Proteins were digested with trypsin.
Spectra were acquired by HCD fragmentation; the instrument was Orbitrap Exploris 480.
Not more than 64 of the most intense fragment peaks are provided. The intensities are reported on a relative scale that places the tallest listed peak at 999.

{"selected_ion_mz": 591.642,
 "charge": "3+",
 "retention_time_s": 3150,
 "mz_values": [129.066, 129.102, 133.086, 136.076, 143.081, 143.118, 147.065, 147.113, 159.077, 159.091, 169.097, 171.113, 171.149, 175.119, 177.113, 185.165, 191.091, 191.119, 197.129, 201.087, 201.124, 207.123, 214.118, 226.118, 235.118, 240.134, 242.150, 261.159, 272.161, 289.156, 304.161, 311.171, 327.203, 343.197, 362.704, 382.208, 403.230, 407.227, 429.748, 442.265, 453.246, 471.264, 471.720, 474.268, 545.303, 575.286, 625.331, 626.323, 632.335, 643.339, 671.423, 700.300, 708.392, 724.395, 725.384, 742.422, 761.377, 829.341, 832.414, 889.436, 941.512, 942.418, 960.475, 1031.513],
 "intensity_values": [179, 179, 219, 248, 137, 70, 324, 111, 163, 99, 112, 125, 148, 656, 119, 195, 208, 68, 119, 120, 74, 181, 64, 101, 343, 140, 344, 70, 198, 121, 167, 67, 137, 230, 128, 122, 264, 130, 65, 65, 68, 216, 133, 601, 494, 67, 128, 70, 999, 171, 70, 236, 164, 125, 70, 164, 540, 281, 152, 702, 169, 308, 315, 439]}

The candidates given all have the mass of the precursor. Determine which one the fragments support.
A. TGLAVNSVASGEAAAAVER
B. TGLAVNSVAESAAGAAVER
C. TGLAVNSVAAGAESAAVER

The answer is C. Ion types: b and y; matched: 13 for A, 13 for B and 17 for C.

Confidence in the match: 0.99
Ions assigned: y1 at 175.119 | y2 at 304.161 | y3 at 403.230 | y4 at 474.268 | y5 at 545.303 | y6 at 632.335 | y7 at 761.377 | y8 at 832.414 | y9 at 889.436 | y10 at 960.475 | y11 at 1031.513 | b2 at 159.077 | b3 at 272.161 | b4 at 343.197 | b5 at 442.265 | b7 at 643.339 | b11 at 941.512 | b7-H2O at 625.331 | b8-H2O at 724.395 | b8-NH3 at 725.384 | int(AG) at 129.066 | int(AA) at 143.081 | int(GL-CO) at 143.118 | int(GL) at 171.113 | int(AE) at 201.087 | int(VN) at 214.118 | int(GLA) at 242.150